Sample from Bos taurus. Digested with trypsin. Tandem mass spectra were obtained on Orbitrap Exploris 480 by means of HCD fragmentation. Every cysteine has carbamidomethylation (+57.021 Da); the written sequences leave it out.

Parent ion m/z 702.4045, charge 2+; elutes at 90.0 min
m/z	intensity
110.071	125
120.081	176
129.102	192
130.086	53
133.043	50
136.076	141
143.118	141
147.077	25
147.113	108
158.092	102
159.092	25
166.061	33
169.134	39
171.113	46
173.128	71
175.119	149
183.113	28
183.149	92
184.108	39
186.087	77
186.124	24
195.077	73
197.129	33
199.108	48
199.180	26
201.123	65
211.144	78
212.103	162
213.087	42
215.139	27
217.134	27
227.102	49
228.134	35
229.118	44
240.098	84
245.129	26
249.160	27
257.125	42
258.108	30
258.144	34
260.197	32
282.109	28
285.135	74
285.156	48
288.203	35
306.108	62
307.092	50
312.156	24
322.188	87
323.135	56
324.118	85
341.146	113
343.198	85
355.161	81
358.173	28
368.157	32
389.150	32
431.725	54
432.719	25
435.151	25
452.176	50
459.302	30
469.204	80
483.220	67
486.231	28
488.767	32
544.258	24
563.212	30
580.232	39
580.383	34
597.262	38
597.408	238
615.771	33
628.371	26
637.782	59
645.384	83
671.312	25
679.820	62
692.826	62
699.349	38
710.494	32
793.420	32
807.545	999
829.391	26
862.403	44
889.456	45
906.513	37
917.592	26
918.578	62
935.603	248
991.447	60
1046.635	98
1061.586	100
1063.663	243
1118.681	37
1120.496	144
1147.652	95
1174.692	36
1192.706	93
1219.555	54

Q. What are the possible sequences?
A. NPEQQPIPLVLR [high, 99%]

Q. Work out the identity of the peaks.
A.
175.119  y1 +R
288.203  y2 +L
597.408  y5 +PLV
710.494  y6 +I
807.545  y7 +P
935.603  y8 +Q
1063.663  y9 +Q
1192.706  y10 +E
645.384  y11++ +P
212.103  b2 +NP
341.146  b3 +E
469.204  b4 +Q
597.262  b5 +Q
158.092  y1-NH3
580.383  y5-NH3
918.578  y8-NH3
1046.635  y9-NH3
1174.692  y10-H2O
195.077  b2-NH3
323.135  b3-H2O
324.118  b3-NH3
452.176  b4-NH3
580.232  b5-NH3
184.108  a2
183.149  PI-CO internal
199.108  PE-CO internal
211.144  PI internal
227.102  PE internal
240.098  EQ-H2O internal
257.125  QQ internal
258.108  EQ internal
355.161  PEQ internal
483.220  PEQQ internal
Probable second peptide in the scan: NAVEEYVYDFR (2+, m/z 702.83): b2 186.087, b3 285.156, y2 322.188, y5 699.349, y7 991.447, y8 1120.496, y9 1219.555